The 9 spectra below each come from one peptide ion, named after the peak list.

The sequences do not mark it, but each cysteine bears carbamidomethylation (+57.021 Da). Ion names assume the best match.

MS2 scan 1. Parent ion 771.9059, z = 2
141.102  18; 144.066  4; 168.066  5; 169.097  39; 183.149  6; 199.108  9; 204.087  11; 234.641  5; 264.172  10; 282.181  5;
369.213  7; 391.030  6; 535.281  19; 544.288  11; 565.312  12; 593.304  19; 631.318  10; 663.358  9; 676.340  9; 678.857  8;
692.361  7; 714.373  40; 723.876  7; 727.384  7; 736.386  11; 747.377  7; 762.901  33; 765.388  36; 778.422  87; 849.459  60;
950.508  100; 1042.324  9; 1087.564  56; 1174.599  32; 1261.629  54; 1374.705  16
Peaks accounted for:
m/z 950.508: y9
m/z 778.422: y7
m/z 849.459: y8
m/z 1087.564: y10
m/z 1261.629: y12
m/z 714.373: b14++
m/z 169.097: b2
m/z 765.388: b8
m/z 762.901: precursor-H2O++
m/z 1174.599: y11
m/z 535.281: y10-H2O++
m/z 593.304: b6
m/z 141.102: a2
m/z 1374.705: y13
m/z 565.312: a6
m/z 544.288: y10++
m/z 736.386: y14++
m/z 631.318: y12++
m/z 264.172: b3-H2O
m/z 199.108: y2-H2O
m/z 663.358: y6-H2O
m/z 676.340: b7-H2O
m/z 678.857: y13-H2O++
m/z 369.213: b4
m/z 747.377: b8-H2O
m/z 727.384: y14-H2O++
m/z 282.181: b3
Sequences that fit:
1. APISSHTAPRPNPTP (probable)
Precursor mass error: +1.4 ppm
From protein: Tyrosine-protein phosphatase non-receptor type 23 (Ptpn23, Q6PB44)
Residues: 888-902

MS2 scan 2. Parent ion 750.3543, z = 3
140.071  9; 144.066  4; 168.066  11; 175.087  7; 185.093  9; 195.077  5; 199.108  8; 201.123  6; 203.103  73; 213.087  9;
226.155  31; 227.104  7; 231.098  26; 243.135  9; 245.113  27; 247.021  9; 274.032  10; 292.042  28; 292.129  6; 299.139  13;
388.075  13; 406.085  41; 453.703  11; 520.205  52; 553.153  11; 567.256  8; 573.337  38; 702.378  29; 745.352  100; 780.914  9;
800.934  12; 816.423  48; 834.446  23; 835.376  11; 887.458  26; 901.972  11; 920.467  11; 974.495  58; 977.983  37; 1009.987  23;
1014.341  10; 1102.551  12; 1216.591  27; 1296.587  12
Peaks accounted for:
m/z 203.103: a2
m/z 974.495: y9
m/z 816.423: y7
m/z 573.337: y5
m/z 977.983: y19-CH4SO++
m/z 702.378: y6
m/z 1216.591: y12
m/z 231.098: b2
m/z 887.458: y8
m/z 1009.987: y19++
m/z 1102.551: y11
m/z 243.135: y2-H2O
m/z 213.087: b2-H2O
Sequences that fit:
1. TEDGDM(ox)RLVNGASANEGRVEI (probable)
Precursor mass error: +0.9 ppm
From protein: Galectin-3-binding protein (Lgals3bp, Q07797)
Residues: 19-39

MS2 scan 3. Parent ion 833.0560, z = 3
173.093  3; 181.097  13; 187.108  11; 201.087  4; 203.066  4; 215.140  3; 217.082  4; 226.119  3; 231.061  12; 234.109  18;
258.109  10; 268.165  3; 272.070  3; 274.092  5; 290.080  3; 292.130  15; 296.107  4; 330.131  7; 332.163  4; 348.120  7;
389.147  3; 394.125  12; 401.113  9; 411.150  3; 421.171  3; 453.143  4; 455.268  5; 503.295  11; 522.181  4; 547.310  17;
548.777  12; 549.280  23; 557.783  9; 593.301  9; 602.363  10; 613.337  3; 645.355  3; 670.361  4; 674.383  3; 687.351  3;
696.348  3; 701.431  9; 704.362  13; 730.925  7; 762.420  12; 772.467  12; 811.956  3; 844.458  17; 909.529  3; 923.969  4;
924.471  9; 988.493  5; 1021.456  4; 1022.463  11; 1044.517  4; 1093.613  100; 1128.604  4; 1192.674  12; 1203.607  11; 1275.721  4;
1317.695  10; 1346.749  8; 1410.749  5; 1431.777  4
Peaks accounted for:
m/z 1093.613: y11
m/z 547.310: y11++
m/z 292.130: int(YQ)
m/z 762.420: y15++
m/z 231.061: b2
m/z 1192.674: y12
m/z 394.125: b3
m/z 772.467: y8
m/z 503.295: y5
m/z 258.109: int(QE)
m/z 602.363: y6
m/z 701.431: y7
m/z 1346.749: y14-CH4SO
m/z 988.493: y18++
m/z 455.268: y9++
m/z 1410.749: y14
m/z 453.143: int(ECY)
m/z 332.163: int(LAM(ox))
m/z 203.066: a2
m/z 1275.721: y13-CH4SO
m/z 923.969: y17++
m/z 670.361: y13++
m/z 522.181: b4
m/z 290.080: int(EC)
m/z 272.070: int(EC-H2O)
m/z 421.171: int(YQE)
m/z 909.529: y9
Sequences that fit:
1. DDYQECYLAM(ox)VPSHAVVARTVG (confident)
Precursor mass error: +1.9 ppm
From protein: Serotransferrin (TF, Q29443)
Residues: 259-280

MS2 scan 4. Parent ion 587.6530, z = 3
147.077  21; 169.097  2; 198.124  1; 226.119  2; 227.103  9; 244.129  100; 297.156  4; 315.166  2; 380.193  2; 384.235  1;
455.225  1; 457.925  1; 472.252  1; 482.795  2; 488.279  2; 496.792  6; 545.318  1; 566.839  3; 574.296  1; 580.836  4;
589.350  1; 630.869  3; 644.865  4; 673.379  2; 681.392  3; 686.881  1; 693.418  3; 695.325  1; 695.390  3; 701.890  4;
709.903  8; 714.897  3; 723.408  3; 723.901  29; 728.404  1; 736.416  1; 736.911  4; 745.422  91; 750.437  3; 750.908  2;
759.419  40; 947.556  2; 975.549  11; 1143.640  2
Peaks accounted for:
m/z 244.129: y2
m/z 759.419: b15++
m/z 723.901: b14++
m/z 147.077: y1
m/z 975.549: b9-NH3
m/z 227.103: y2-NH3
m/z 496.792: b9++
m/z 644.865: b12++
m/z 580.836: b11++
m/z 297.156: y3-H2O
m/z 693.418: b6-NH3
m/z 750.437: b7-NH3
m/z 695.390: b13++
m/z 714.897: b14-H2O++
m/z 226.119: y2-H2O
m/z 1143.640: b11-NH3
m/z 750.908: b15-NH3++
m/z 169.097: int(PA)
m/z 380.193: int(GPQP)
m/z 315.166: y3
m/z 488.279: b9-NH3++
m/z 686.881: b13-NH3++
m/z 384.235: b3
m/z 545.318: b10++
m/z 455.225: y5-H2O
Sequences that fit:
1. NLRRVAGPQPAQTGAPQ (probable)
Precursor mass error: -4.0 ppm

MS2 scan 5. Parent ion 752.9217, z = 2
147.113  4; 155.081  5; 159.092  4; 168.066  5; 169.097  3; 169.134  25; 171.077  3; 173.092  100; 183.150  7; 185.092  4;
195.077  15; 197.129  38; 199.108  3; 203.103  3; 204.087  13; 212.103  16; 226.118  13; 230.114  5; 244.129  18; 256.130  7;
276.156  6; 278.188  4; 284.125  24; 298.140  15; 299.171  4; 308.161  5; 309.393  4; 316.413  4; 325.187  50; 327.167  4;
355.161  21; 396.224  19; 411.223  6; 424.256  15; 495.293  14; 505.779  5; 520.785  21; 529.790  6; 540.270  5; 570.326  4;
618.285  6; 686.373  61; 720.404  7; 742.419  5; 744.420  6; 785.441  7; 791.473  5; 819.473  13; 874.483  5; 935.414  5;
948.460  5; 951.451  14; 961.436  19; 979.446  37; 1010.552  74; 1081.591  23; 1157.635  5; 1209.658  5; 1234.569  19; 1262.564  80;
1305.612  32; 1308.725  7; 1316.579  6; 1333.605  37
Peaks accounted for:
m/z 1010.552: y9
m/z 686.373: y6
m/z 325.187: int(PVQ)
m/z 197.129: b2
m/z 169.134: a2
m/z 1081.591: y10
m/z 396.224: int(PVQA)
m/z 424.256: b4
m/z 298.140: int(PEA)
m/z 495.293: b5
m/z 819.473: b8
m/z 720.404: b7
m/z 785.441: y7
m/z 1308.725: y12
m/z 276.156: y2
m/z 411.223: int(PEAI)
m/z 1209.658: y11
m/z 540.270: int(PEAIE)
m/z 791.473: a8
m/z 505.779: y9++
m/z 299.171: int(VQA)
m/z 147.113: y1
m/z 278.188: b3-H2O
Sequences that fit:
1. VPVQAPQVPEAIEK (confident)
Precursor mass error: -0.6 ppm
From protein: [F-actin]-monooxygenase MICAL1 (Mical1, Q8VDP3)
Residues: 838-851

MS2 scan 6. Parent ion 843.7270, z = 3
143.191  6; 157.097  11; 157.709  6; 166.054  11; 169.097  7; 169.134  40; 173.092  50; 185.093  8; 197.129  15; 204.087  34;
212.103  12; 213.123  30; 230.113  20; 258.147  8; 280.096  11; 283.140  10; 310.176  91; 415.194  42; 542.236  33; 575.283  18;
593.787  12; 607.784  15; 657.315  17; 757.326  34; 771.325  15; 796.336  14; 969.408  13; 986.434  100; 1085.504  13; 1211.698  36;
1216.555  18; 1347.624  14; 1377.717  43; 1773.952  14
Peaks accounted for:
m/z 986.434: y10
m/z 173.092: y2
m/z 169.134: a2
m/z 542.236: int(PSGHY)
m/z 230.113: y3
m/z 1216.555: y12
m/z 575.283: int(PSGYGL)
m/z 657.315: b12++
m/z 771.325: int(PHQNYM)
m/z 197.129: b2
m/z 969.408: y10-NH3
m/z 1085.504: y11
m/z 212.103: y3-H2O
m/z 283.140: int(QGP)
Sequences that fit:
1. VPSGYGLPHQNYMVPSGHYSQGPG (probable)
Precursor mass error: +1.9 ppm
From protein: SEC24 homolog B, COPII coat complex component (Sec24b, Q80ZX0)
Residues: 42-65

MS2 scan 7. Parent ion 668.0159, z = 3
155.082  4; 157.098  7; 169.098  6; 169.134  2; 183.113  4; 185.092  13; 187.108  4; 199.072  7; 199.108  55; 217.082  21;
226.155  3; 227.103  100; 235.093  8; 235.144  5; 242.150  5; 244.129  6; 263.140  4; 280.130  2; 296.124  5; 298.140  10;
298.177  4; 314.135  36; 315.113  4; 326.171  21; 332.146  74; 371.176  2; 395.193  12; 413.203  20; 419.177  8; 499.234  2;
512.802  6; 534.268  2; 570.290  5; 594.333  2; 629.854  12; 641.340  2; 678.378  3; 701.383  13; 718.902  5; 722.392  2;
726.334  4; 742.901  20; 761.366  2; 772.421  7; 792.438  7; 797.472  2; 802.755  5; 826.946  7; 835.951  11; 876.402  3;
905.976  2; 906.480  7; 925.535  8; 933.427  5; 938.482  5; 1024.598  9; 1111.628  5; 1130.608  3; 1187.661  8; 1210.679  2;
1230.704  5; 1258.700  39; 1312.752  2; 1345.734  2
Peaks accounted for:
m/z 227.103: int(PE)
m/z 332.146: y3
m/z 199.108: int(PE-CO)
m/z 1258.700: b11
m/z 314.135: y3-H2O
m/z 326.171: int(PEV)
m/z 217.082: y2-H2O
m/z 413.203: int(PEVS)
m/z 742.901: b13++
m/z 185.092: int(SP)
m/z 629.854: b11++
m/z 835.951: b15++
m/z 298.140: int(APE)
m/z 1024.598: b9
m/z 925.535: b8
m/z 1187.661: b10
m/z 419.177: y4
m/z 235.093: y2
m/z 826.946: b15-H2O++
m/z 157.098: int(SP-CO)
m/z 792.438: b14++
m/z 169.098: int(AP)
m/z 512.802: b9++
m/z 235.144: int(VY-CO)
m/z 242.150: int(LQ)
m/z 1230.704: a11
m/z 187.108: int(VS)
m/z 726.334: y7-H2O
m/z 155.082: int(GP)
m/z 315.113: int(GPC)
m/z 263.140: int(VY)
m/z 678.378: b12++
m/z 280.130: int(APE-H2O)
m/z 797.472: b7
m/z 594.333: b10++
m/z 499.234: int(PCLQ)
m/z 371.176: int(PCL)
m/z 761.366: int(PCLQVY)
Sequences that fit:
1. KKLGPCLQVYAPEVSPES (confident)
Precursor mass error: +0.9 ppm
From protein: Gamma-interferon-inducible lysosomal thiol reductase (Ifi30, Q9ESY9)
Residues: 154-171

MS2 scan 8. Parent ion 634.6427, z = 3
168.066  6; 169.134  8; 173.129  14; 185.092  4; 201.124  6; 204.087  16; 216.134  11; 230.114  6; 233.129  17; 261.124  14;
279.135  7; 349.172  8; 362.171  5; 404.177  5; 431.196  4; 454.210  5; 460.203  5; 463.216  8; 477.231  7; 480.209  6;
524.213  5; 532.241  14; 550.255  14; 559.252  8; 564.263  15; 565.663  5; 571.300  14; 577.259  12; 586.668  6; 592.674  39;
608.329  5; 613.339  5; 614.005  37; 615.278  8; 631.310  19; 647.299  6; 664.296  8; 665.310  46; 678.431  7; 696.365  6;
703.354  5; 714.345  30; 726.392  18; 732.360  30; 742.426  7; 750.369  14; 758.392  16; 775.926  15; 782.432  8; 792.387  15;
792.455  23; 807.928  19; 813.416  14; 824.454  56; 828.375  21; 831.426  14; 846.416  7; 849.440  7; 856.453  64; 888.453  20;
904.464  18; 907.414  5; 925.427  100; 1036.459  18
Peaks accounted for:
m/z 925.427: y8
m/z 665.310: y6
m/z 732.360: b6-H2O
m/z 828.375: y7
m/z 631.310: b5-H2O
m/z 1036.459: y9-NH3
m/z 564.263: y5
m/z 750.369: b6
m/z 532.241: b4-H2O
m/z 813.416: y14-H2O++
m/z 831.426: b7-H2O
m/z 550.255: b4
m/z 577.259: int(PYTSQ)
m/z 349.172: y3
m/z 463.216: y8++
m/z 664.296: int(PYTSQS)
m/z 849.440: b7
m/z 477.231: y4
m/z 480.209: int(YTSQ)
m/z 647.299: y6-H2O
m/z 230.114: y4-H2O++
m/z 907.414: y8-H2O
m/z 460.203: y4-NH3
m/z 404.177: int(TSQS)
m/z 454.210: y8-H2O++
m/z 362.171: int(PYT)
m/z 185.092: b3-H2O++
Sequences that fit:
1. EEKYVTVQPYTSQSKD (confident)
Precursor mass error: +0.4 ppm
From protein: SH3 and PX domain-containing protein 2A (Sh3pxd2a, O89032)
Residues: 268-283

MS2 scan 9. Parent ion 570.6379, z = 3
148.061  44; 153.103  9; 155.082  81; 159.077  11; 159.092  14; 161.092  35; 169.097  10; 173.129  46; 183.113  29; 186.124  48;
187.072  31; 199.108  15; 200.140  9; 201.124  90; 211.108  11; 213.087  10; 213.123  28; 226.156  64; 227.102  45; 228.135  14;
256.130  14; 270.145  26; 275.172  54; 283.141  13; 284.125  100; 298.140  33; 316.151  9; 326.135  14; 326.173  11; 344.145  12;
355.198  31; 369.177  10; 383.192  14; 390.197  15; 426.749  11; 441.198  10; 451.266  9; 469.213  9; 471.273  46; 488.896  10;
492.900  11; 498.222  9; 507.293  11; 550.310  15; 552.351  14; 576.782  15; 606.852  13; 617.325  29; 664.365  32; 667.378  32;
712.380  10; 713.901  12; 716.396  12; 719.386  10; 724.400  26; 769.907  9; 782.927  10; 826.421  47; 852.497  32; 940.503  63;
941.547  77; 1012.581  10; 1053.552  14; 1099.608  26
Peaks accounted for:
m/z 284.125: b3
m/z 201.124: y2-NH3
m/z 155.082: b2
m/z 941.547: y9
m/z 226.156: int(PK)
m/z 275.172: y3
m/z 186.124: int(GK)
m/z 471.273: y9++
m/z 227.102: int(PE)
m/z 298.140: int(DIS-H2O)
m/z 667.378: int(PKVNID)
m/z 664.365: y13++
m/z 355.198: a4
m/z 617.325: y6
m/z 1099.608: y11
m/z 390.197: y4
m/z 199.108: int(PE-CO)
m/z 550.310: y11++
m/z 228.135: int(NI)
m/z 326.135: int(EVD-H2O)
m/z 552.351: int(PKVNI)
m/z 256.130: a3
m/z 383.192: b4
m/z 606.852: y12++
m/z 716.396: y7
m/z 713.901: y14++
m/z 344.145: int(EVD)
m/z 326.173: int(PEV)
m/z 159.077: int(SA)
m/z 1012.581: y10
m/z 169.097: int(AP)
m/z 441.198: int(PEVD)
m/z 769.907: y15-NH3++
m/z 316.151: int(DIS)
m/z 498.222: b5
m/z 200.140: y2-H2O
Sequences that fit:
1. GPEVDISAPKVNIDGKA (probable)
Precursor mass error: -4.5 ppm
From protein: AHNAK nucleoprotein (Ahnak, E9Q616)
Residues: 3059-3075

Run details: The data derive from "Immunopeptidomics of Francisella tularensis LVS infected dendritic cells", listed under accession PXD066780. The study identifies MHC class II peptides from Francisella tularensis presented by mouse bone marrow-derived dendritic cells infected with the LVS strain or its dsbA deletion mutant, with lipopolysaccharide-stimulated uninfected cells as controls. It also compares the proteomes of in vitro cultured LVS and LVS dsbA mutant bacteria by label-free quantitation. These are peptides measured without any protease digest. The instrument was Q Exactive.